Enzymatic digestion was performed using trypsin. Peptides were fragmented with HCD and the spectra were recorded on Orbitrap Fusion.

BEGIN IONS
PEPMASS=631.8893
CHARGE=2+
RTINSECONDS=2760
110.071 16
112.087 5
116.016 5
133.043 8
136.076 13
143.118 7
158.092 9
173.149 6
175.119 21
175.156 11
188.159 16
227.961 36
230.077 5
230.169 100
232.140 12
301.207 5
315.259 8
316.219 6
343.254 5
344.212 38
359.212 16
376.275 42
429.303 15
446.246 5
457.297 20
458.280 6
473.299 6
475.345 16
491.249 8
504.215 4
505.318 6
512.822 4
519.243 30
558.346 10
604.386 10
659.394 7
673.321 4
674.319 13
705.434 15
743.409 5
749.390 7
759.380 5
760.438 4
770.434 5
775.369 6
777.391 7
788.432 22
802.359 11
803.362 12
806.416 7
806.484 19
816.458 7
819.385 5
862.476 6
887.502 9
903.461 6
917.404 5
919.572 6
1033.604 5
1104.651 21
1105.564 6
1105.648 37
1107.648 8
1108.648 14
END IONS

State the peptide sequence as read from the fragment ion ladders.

Precursor (2+) at m/z 631.8893: neutral mass 1261.764 Da.

y ladder from the C-terminus, baseline water + proton = 19.018:
y1 376.275: +357.257 = K(+229.16)
y2 475.345: +99.070 = V
y3 604.386: +129.041 = E
y4 705.434: +101.048 = T
y5 806.484: +101.050 = T
y6 919.572: +113.088 = L/I
Last y ion to MH+: 343.20 = N with the terminal +229.16

From the N-terminus, the b series, with one proton (1.007) as its origin:
b1 344.212: +343.205 = N with the terminal +229.16
b2 457.297: +113.085 = L/I
b3 558.346: +101.049 = T
b4 659.394: +101.048 = T
b5 788.432: +129.038 = E
b6 887.502: +99.070 = V
From: last b ion; to: whole peptide (MH+ - H2O); difference: 357.26 = K(+229.16)

Peptide match (tmt)-NITTEVK(tmt); calc. mass 1261.765 Da. The masses do not tell L from I, so that choice is not read from the ladders.

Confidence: 99%
Interpreted peaks: whole tag = 230.169; a1 = 316.219; b1 = 344.212; y1 = 376.275; a2 = 429.303; b2 = 457.297; y2 = 475.345; b3 = 558.346; y3 = 604.386; b4 = 659.394; y4 = 705.434; a5 = 760.438; b5-H2O = 770.434; b5 = 788.432; y5 = 806.484; b6 = 887.502; y6 = 919.572